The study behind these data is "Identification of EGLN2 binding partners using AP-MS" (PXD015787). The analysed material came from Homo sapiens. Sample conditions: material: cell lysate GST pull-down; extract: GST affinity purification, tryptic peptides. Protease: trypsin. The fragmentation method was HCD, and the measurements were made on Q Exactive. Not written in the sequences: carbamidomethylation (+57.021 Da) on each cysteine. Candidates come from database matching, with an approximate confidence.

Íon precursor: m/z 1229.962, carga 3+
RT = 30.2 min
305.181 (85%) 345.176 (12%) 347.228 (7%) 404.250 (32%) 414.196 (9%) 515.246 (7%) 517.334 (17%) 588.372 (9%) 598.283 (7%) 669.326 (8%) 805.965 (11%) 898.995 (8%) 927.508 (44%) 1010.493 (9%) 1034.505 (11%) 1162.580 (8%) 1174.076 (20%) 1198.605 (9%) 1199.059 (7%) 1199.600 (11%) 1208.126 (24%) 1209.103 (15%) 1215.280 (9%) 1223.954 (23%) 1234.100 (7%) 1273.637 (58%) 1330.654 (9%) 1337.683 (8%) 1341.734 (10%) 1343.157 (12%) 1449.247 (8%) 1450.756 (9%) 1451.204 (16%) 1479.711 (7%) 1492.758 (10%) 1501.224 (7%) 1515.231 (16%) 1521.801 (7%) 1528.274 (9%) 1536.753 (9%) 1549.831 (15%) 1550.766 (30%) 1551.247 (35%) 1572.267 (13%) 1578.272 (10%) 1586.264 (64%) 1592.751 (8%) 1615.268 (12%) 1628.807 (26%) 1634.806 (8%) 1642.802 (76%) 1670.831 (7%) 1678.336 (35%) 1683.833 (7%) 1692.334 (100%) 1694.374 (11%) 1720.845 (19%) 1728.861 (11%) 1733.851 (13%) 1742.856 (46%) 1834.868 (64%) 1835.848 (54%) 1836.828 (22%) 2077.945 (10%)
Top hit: none found
Measured neutral mass: 3686.864 Da